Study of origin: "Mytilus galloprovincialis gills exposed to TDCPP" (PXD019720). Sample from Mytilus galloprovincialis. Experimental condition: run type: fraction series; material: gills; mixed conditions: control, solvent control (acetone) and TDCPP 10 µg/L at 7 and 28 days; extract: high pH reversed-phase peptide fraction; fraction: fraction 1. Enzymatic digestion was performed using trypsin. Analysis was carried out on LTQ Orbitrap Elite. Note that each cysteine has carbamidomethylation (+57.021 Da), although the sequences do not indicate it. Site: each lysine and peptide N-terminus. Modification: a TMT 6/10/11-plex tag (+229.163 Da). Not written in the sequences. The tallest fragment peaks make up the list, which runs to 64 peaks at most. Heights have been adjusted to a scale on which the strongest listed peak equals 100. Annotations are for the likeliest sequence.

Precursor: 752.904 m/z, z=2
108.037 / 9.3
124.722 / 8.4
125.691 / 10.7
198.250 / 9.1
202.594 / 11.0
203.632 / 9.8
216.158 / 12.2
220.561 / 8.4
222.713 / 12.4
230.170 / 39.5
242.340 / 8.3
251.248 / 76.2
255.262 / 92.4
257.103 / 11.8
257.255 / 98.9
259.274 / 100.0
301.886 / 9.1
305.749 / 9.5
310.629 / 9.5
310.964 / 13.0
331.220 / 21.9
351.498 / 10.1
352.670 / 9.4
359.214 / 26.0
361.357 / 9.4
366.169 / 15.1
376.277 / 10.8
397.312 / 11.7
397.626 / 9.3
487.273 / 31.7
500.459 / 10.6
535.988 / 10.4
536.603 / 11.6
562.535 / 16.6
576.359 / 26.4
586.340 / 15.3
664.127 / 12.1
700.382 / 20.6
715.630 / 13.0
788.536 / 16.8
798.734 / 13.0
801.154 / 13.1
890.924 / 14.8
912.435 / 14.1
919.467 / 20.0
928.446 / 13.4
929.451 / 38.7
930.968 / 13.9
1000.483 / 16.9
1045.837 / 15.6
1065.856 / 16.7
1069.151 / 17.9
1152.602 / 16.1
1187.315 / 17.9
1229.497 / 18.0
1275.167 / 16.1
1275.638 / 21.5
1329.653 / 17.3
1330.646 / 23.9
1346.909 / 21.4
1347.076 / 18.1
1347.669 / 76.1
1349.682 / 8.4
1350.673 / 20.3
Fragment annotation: 230.170 is cleaved tag, 331.220 is a1, 359.214 is b1, 376.277 is y1, 487.273 is b2, 576.359 is y3, 586.340 is b3, 700.382 is b4, 912.435 is b6-NH3, 919.467 is y6, 929.451 is b6, 1000.483 is b7
ID: EQVNNDAEK
Posterior probability: 99%
Other possibilities: none
Modifications: only the fixed ones | Chemical formula: C57[13C]8H107N15[15N]2O23 | Bonds covered: 7 of 8 | Taxon: Mytilus galloprovincialis | Measured neutral mass: 1503.793 Da | Order not fixed by the main ion series: N5-D6